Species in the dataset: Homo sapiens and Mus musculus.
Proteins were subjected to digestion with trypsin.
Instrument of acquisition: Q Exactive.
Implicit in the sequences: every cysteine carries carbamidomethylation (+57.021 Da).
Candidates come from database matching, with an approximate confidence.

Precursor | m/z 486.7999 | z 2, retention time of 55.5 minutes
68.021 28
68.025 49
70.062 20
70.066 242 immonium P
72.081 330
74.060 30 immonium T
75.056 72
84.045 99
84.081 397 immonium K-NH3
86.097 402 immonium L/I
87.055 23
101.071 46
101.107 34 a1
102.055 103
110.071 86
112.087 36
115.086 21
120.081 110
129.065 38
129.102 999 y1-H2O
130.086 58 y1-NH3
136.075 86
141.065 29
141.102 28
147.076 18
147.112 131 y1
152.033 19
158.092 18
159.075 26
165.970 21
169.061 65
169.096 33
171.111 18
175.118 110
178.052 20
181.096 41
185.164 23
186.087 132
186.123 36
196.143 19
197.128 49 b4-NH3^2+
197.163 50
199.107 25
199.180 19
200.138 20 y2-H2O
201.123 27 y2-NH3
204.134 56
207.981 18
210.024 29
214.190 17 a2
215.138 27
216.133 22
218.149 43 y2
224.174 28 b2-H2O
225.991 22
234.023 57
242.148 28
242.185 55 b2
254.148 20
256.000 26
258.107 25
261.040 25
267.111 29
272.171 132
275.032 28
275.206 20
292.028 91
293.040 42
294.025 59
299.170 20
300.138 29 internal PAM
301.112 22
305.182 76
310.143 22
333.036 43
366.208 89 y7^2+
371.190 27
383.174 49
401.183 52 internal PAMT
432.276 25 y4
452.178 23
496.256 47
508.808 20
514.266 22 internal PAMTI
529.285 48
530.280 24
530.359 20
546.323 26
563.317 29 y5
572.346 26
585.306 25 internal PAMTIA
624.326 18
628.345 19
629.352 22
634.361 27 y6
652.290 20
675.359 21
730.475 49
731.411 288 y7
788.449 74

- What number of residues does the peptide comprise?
  9 amino acid residues.

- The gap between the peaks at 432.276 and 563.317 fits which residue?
  Difference 131.041, in line with methionine (M) (residue mass 131.040).

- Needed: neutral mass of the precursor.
  The neutral mass is 971.585 Da, from (m/z − 1.00728) × 2.

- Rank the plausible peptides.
  KIPAMTIAK
Chance of being right: 99%

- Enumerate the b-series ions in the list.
  b2.

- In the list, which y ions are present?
  y1, y2, y4, y5, y6 and y7.